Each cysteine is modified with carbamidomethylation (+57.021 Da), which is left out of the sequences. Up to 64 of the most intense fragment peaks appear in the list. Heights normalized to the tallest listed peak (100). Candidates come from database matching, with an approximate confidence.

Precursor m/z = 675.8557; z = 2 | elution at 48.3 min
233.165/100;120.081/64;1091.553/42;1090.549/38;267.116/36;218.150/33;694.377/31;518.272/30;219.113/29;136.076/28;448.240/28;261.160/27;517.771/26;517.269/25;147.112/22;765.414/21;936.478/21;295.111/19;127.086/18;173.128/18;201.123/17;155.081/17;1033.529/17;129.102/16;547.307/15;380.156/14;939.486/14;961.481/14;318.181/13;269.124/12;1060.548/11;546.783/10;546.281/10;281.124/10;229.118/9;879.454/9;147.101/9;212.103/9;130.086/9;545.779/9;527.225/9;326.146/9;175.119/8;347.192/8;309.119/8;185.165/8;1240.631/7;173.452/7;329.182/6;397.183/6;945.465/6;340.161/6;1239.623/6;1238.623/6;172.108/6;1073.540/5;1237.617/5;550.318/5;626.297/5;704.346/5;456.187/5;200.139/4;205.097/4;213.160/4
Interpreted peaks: 120.081 immonium F; 127.086 GP-CO internal; 129.102 y1-H2O; 130.086 y1-NH3; 147.112 y1; 155.081 GP internal; 200.139 y2-H2O; 201.123 y2-NH3; 205.097 FG internal; 212.103 GPG internal; 218.150 y2; 219.113 AF internal; 233.165 a2; 261.160 b2; 269.124 PGN internal; 318.181 b3; 326.146 GPGN internal; 329.182 y3-H2O; 340.161 PGNA internal; 347.192 y3; 448.240 y4; 517.269 y10++; 517.771 y10++ 13C; 518.272 y10++ 13C2; 545.779 y11++; 546.281 y11++ 13C; 546.783 y11++ 13C2; 547.307 y5; 694.377 y6; 765.414 y7; 879.454 y8; 936.478 y9; 1033.529 y10; 1090.549 y11; 1091.553 y11 13C; 1237.617 y12; 1238.623 y12 13C; 1239.623 y12 13C2; 1240.631 y12 13C3
Interpretation: IFGPGNAFVTEAK
ID confidence: 0.99
Error: -0.8 ppm
Backbone bonds with an ion: 12 of 12
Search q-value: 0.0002
From protein: Histidinol dehydrogenase (hisD, Q8X8T3)

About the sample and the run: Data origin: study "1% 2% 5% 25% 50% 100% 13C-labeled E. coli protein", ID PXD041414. The origin of the sample is Escherichia coli. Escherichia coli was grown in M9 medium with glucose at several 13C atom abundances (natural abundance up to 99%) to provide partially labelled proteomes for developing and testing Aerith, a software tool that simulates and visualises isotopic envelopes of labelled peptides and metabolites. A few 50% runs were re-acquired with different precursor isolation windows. E. coli grown in M9 with 12C/13C glucose mixes; TCA-acetone protein extraction, FASP trypsin digestion; UltiMate 3000 nanoLC with Orbitrap Fusion Tribrid, data-dependent acquisition. Experimental condition: material: cells; medium: M9 minimal medium with glucose; extract: TCA-acetone protein extract, FASP tryptic digest; treatment: 13C-glucose labelling; dose: 5% 13C atom abundance. The proteins were cleaved with trypsin. Instrument: Orbitrap Fusion (fragmentation by HCD).